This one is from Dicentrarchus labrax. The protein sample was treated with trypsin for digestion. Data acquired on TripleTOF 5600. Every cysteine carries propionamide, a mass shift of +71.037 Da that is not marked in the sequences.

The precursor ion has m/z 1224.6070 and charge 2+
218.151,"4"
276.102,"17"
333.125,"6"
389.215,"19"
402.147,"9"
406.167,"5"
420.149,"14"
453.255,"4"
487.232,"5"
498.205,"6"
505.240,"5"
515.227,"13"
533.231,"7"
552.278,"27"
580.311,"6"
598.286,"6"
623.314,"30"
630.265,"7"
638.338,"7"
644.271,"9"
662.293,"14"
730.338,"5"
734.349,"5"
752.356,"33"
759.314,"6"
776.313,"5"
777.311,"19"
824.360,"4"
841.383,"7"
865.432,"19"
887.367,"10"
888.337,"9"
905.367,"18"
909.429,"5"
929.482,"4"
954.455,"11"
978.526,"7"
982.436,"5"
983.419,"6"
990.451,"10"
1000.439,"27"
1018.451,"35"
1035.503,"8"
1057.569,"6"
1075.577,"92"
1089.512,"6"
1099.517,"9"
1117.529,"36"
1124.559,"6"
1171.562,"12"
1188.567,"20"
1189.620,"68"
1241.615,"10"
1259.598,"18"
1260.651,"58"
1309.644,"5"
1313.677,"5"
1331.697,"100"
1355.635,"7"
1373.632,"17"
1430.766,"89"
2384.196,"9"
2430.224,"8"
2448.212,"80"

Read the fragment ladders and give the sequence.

The precursor, m/z 1224.6070 with charge state 2+, has neutral mass 2447.199 Da.

y-ion series, C-terminus onward, starting at 19.018 (water plus a proton):
y2 218.151: +199.133 = a gap consistent with A + K
y4 389.215: +171.064 = a gap consistent with G + N
y5 552.278: +163.063 = Y
y6 623.314: +71.036 = A
y7 752.356: +129.042 = E
y8 865.432: +113.076 = L/I
y9 978.526: +113.094 = L/I
y10 1075.577: +97.051 = P
y11 1189.620: +114.043 = N
y12 1260.651: +71.031 = A
y13 1331.697: +71.046 = A
y14 1430.766: +99.069 = V
Whole peptide (MH+) minus the last y ion: 1017.44 = an unread stretch

b fragments, read from the N-terminus, starting with one proton (1.007):
b2 276.102: +275.095 = a gap consistent with C(+71.04) + T, or M(+15.99) + Q
b3 333.125: +57.023 = G
b4 420.149: +87.024 = S
b5 533.231: +113.082 = L/I
b6 662.293: +129.062 = E
b7 777.311: +115.018 = D
b8 905.367: +128.056 = Q
b9 1018.451: +113.084 = L/I
b10 1117.529: +99.078 = V
b11 1188.567: +71.038 = A
b12 1259.598: +71.031 = A
b13 1373.632: +114.034 = N

What the steps support is [275.095]GSLEDQLVAANPLLEAY[171.064][199.133]; they leave the rest open. Each L may be isoleucine.

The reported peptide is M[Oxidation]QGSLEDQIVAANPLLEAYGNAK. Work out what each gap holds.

275.095 = M[Oxidation]Q (calculated 275.094)
171.064 = GN (calculated 171.064)
199.133 = AK (calculated 199.132)
The peptide's calculated mass is 2447.200 Da.

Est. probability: 0.99
Fragment assignments:
218.151	y(2)
276.102	b(2)
333.125	b(3)
389.215	y(4)
402.147	b(4)-H2O
420.149	b(4)
515.227	b(5)-H2O
533.231	b(5)
552.278	y(5)
598.286	b(6)-CH4SO
623.314	y(6)
644.271	b(6)-H2O
662.293	b(6)
734.349	y(7)-H2O
752.356	y(7)
777.311	b(7)
865.432	y(8)
887.367	b(8)-H2O
888.337	b(8)-NH3
905.367	b(8)
954.455	b(9)-CH4SO
978.526	y(9)
990.451	a(9)
1000.439	b(9)-H2O
1018.451	b(9)
1057.569	y(10)-H2O
1075.577	y(10)
1099.517	b(10)-H2O
1117.529	b(10)
1124.559	b(11)-CH4SO
1188.567	b(11)
1189.620	y(11)
1259.598	b(12)
1260.651	y(12)
1309.644	b(13)-CH4SO
1313.677	y(13)-H2O
1331.697	y(13)
1355.635	b(13)-H2O
1373.632	b(13)
1430.766	y(14)
2448.212	p